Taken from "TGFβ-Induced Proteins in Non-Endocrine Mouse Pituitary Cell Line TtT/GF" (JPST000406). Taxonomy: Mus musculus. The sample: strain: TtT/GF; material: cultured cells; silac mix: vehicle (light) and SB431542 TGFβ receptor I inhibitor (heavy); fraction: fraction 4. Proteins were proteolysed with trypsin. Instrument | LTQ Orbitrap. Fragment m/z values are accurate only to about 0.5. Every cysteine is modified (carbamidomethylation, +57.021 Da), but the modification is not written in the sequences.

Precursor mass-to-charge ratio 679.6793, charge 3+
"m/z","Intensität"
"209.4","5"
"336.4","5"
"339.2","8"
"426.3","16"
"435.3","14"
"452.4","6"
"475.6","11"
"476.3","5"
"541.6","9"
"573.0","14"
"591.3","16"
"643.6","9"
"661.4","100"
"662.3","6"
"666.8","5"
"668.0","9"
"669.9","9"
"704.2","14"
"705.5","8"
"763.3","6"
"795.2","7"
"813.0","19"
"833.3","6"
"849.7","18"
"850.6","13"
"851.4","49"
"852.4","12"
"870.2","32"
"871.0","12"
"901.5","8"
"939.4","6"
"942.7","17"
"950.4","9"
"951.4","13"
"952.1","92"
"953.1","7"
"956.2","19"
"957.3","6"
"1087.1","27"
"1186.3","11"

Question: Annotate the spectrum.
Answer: 339.2 y2, 476.3 y3, 591.3 y4, 704.2 y5, 851.4 y6, 426.3 y6^2, 950.4 y7, 475.6 y7^2, 541.6 y8^2, 763.3 y12^2, 813.0 y13^2, 870.2 y14^2, 952.1 y15^2, 956.2 b8, 1186.3 b10, 849.7 b14^2, 573.0 y4-H2O, 833.3 y6-H2O, 939.4 b8-NH3, 942.7 b15^2 or y15-H2O^2, 852.4 y6 isotope, 957.3 b8 isotope

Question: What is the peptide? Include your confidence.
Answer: K(+6)YDVDTLDMVFLDHWK(+6) [99%]

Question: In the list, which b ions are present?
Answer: b8, b10 and b14.

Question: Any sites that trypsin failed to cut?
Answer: Zero missed sites.

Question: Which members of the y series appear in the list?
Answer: y2, y3, y4, y5, y6, y7, y8, y12, y13, y14 and y15.

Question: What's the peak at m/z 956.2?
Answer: At m/z 956.2: b8, corresponding to the first 8 residues (KYDVDTLD), charge 1+.